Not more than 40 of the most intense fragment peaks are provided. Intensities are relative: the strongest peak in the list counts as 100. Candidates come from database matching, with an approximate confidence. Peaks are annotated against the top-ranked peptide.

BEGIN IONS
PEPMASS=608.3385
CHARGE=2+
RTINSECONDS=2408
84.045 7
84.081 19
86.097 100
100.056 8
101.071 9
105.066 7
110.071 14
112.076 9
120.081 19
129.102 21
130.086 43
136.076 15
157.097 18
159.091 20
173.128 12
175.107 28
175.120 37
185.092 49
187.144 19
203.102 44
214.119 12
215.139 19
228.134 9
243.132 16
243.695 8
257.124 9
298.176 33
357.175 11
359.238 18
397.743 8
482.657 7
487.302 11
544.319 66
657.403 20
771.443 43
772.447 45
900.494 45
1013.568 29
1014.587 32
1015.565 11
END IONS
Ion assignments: y(1) (175.120), y(3) (359.238), y(4) (487.302), y(5) (544.319), y(6) (657.403), y(7) (771.443), y(8) (900.494), y(9) (1013.568), b(2) (203.102), b(2)-H2O (185.092), b(3)-H2O (298.176), a(2) (175.107), internal TL-CO (187.144), internal TL (215.139), internal NL (228.134), internal LE (243.132), internal GQA (257.124), internal LEN (357.175), E-H2O immonium (84.045), L/I immonium (86.097), Q immonium (101.071)
Likeliest peptide: TTLENLGQAIR
Certainty: very strong, 99%
Modified residues: none
Molecular formula: C51H90N16O18
Calculated mass: 1214.6619 Da
Precursor error: +0.4 ppm
Cleavages seen: 8 of 10

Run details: Proteins were digested with trypsin. Data were collected on Q Exactive.